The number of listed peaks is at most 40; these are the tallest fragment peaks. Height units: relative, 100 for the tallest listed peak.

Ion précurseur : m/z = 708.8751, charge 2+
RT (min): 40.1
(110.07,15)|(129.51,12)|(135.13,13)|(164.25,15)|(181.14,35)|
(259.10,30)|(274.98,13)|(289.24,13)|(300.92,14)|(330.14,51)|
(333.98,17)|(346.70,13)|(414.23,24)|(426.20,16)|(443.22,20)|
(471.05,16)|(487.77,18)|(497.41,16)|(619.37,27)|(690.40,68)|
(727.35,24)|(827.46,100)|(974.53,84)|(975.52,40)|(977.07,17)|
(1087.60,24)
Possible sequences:
- SGNALFHASTLHR[+6.0201], probability 99%
Modifications: a heavy SILAC label on R13; Molecular formula: C55[13C]6H95N21O18; Monoisotopic mass: 1415.7365 Da; Mass error: -0.6 ppm; Cleavages seen: 7 of 12; From protein: Eukaryotic translation initiation factor 3 subunit A (EIF3A, Q14152); Protein positions: 286-298; Neutral mass: 1415.736 Da; Order not fixed by the main ion series: S1-N3, S9-H12
Explained peaks: 181.14 -> y1+, 619.37 -> y5+, 690.40 -> y6+, 827.46 -> y7+, 414.23 -> y7++, 974.53 -> y8+, 487.77 -> y8++, 1087.60 -> y9+, 259.10 -> b3+, 330.14 -> b4+, 443.22 -> b5+, 727.35 -> b7+, 426.20 -> b5-NH3+, 110.07 -> imm. H

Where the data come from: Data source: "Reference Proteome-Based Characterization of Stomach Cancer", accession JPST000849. The sample material stems from Homo sapiens. Experimental condition: strain: SNU-1; material: cells; health: stomach cancer; fraction: fraction 7. The peptides result from digestion with trypsin. Mass spectrometer Q Exactive, fragmentation HCD.